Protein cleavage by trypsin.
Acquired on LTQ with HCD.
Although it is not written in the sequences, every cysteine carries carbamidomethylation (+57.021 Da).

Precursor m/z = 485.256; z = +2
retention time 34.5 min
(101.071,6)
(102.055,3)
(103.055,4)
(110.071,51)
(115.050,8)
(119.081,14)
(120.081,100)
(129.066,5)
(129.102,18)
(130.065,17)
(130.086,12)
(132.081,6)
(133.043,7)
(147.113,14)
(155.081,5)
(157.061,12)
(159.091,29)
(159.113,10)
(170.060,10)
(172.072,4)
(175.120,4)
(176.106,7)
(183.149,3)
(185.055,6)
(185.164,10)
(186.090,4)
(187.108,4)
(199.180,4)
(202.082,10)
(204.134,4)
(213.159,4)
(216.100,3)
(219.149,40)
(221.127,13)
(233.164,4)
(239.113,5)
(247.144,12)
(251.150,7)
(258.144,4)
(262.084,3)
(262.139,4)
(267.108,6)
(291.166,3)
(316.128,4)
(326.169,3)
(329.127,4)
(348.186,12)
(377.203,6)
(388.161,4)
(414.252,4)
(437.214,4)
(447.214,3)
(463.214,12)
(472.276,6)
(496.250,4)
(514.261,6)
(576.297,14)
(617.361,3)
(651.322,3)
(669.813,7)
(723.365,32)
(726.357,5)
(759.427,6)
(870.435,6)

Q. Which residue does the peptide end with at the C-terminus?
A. It is lysine (K).

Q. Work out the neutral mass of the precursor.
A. 968.497 Da. Working: subtract the proton mass 1.00728 from the m/z, then multiply by 2.

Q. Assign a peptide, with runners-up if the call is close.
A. VFFLDGSGK (0.99)

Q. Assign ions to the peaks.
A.
Imm-F 120.081
y1-H2O+ 129.102
y1-NH3+ 130.086
y1+ 147.113
y2-NH3+ 187.108
y2+ 204.134
a2+ 219.149
b2+ 247.144
y3+ 291.166
y4+ 348.186
y5+ 463.214
y6+ 576.297
y7+ 723.365
y8+ 870.435
Likely interfering peptide: SNWEAGNTFTCSVLHEGLHNHHTEK, 6+, precursor 485.06. Ions: b2+ 202.082, y3+ 377.203, b3+ 388.161, y4+ 514.261, y5+ 651.322